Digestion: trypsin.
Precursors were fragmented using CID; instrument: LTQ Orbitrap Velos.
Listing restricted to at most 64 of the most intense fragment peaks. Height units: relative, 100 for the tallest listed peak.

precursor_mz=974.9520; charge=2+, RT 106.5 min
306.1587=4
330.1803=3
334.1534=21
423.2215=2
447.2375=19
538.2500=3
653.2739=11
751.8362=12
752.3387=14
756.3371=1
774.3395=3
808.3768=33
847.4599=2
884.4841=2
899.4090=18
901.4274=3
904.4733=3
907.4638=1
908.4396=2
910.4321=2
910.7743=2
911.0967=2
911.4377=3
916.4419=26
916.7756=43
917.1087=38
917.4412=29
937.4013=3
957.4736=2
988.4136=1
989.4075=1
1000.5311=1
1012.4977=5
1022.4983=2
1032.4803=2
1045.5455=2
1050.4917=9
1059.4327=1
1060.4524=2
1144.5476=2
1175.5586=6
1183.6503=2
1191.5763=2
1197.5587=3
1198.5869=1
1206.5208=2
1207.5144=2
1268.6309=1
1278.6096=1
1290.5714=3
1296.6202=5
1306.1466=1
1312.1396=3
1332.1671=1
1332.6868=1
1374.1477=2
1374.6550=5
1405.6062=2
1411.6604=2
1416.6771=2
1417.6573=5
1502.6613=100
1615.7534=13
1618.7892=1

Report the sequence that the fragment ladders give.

With m/z 974.9520 and charge 2+, the precursor has a neutral mass of 1947.889 Da.

Series: y; read from: C-terminus; start: water plus a proton (19.018):
y? 423.2215: +404.2037 = a stretch of undetermined residues
y? 538.2500: +115.0285 = D
y? 653.2739: +115.0239 = D
y? 752.3387: +99.0648 = V
y? 899.4090: +147.0703 = F
y? 1012.4977: +113.0887 = L/I
y? 1175.5586: +163.0609 = Y
y? 1290.5714: +115.0128 = D
y? 1405.6062: +115.0348 = D
y? 1502.6613: +97.0551 = P
y? 1615.7534: +113.0921 = L/I
End of the y ladder to MH+: 333.14 = a gap that fits F + W (order open)

b ladder, read from the N-terminal end, beginning with a proton (1.007):
b2 334.1534: +333.1461 = a gap that fits F + W (order open)
b3 447.2375: +113.0841 = L/I
b? 774.3395: +327.1020 = a stretch of undetermined residues
b? 937.4013: +163.0618 = Y
b? 1050.4917: +113.0904 = L/I
b? 1197.5587: +147.0670 = F
b? 1296.6202: +99.0615 = V
b? 1411.6604: +115.0402 = D

From these steps alone: [333.1461 Da]LPDDYLFVDD[404.2037 Da]. L is written for L/I.

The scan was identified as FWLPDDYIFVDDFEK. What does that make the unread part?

The gap of 333.1461 is FW, calculated 333.148.
The gap of 404.2037 is FEK, calculated 404.206.
The whole peptide comes to 1947.893 Da, against 1947.889 measured.

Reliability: almost certain
Annotated peaks:
- a2, 306.1587
- b2, 334.1534
- y3, 423.2215
- b3, 447.2375
- y4, 538.2500
- y5, 653.2739
- y12++, 751.8362
- y6, 752.3387
- b6-H2O, 756.3371
- b6, 774.3395
- y13++, 808.3768
- y7, 899.4090
- y14++, 901.4274
- b7, 937.4013
- y8, 1012.4977
- a8, 1022.4983
- b8-H2O, 1032.4803
- b8, 1050.4917
- y9, 1175.5586
- b9, 1197.5587
- a10, 1268.6309
- b10-H2O, 1278.6096
- y10, 1290.5714
- b10, 1296.6202
- y11, 1405.6062
- b11, 1411.6604
- y12, 1502.6613
- y13, 1615.7534